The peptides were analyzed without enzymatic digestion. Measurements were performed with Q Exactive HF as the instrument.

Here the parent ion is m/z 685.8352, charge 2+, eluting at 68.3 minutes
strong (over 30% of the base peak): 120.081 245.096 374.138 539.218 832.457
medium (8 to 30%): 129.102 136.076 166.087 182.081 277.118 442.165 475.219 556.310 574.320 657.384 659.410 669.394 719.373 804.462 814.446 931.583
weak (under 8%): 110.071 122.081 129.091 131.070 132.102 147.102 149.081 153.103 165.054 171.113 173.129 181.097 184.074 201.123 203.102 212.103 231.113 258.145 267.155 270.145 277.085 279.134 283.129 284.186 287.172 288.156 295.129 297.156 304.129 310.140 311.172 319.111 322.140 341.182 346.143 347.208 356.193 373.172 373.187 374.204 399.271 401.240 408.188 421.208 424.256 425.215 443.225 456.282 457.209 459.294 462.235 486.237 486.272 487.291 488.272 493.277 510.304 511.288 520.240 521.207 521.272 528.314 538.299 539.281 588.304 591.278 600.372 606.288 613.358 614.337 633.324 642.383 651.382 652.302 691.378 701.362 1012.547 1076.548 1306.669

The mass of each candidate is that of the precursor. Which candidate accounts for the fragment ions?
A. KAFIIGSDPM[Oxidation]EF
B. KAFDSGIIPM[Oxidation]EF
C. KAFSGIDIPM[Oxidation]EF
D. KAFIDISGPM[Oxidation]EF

B, namely KAFDSGIIPM[Oxidation]EF.

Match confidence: firm
Marked peaks: 166.087 (y1); 295.129 (y2); 442.165 (y3); 539.218 (y4); 652.302 (y5); 347.208 (b3); 462.235 (b4); 606.288 (b6); 719.373 (b7); 832.457 (b8); 1076.548 (b10); 277.118 (y2-H2O); 475.219 (y4-CH4SO); 521.207 (y4-H2O); 588.304 (y5-CH4SO); 701.362 (b7-H2O); 814.446 (b8-H2O); 1012.547 (b10-CH4SO); 691.378 (a7); 804.462 (a8); 171.113 (int GI); 245.096 (int PM[Oxidation]); 258.145 (int SGI); 277.085 (int M[Oxidation]E); 373.172 (int DSGI); 374.138 (int PM[Oxidation]E); 120.081 (F immonium)